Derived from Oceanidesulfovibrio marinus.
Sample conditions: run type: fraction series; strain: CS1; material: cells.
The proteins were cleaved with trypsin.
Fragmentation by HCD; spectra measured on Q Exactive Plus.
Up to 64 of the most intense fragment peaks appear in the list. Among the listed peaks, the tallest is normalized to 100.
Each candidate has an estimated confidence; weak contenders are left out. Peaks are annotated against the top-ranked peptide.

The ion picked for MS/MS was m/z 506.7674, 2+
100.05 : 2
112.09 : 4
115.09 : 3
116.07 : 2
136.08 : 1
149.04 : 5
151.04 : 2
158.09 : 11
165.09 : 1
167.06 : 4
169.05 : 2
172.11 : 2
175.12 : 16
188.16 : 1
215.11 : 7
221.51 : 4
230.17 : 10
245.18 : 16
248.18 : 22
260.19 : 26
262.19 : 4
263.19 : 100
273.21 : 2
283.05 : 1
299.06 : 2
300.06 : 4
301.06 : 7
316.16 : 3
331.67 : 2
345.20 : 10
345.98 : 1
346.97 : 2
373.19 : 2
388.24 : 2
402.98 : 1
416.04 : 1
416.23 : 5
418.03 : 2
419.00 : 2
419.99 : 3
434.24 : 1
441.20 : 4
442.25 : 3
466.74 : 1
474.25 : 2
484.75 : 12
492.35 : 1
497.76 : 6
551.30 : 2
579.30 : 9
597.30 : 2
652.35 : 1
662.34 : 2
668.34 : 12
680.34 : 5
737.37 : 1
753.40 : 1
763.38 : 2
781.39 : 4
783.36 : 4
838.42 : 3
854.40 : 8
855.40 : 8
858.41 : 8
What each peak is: 175.12 (y1 +R), 434.24 (y4 +TTG), 597.30 (y5 +Y), 668.34 (y6 +A), 345.20 (b1 +(tmt)-D), 416.23 (b2 +A), 579.30 (b3 +Y), 680.34 (b4 +T), 781.39 (b5 +T), 838.42 (b6 +G), 158.09 (y1-NH3), 215.11 (y2-NH3), 316.16 (y3-NH3), 662.34 (b4-H2O), 763.38 (b5-H2O), 388.24 (a2), 551.30 (a3), 652.35 (a4), 753.40 (a5), 497.76 (precursor-H2O²⁺), 112.09 (imm R-NH3), 136.08 (imm Y), 230.17 (intact tag)
Top candidate: (tmt)-DAYTTGR
ID confidence: firm, 99%
Modifications: a TMT 6/10/11-plex tag on the N-terminus; Formula: C40[13C]4H70N11[15N]O15; Precursor mass error: +1.4 ppm; Share of listed intensity explained: 30%; Backbone bonds with an ion: 6 of 6; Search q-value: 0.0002; Source protein: DNA gyrase subunit A (gyrA, A0A6P1ZJT4); Location: 245-251; Order not shown by the fragments: none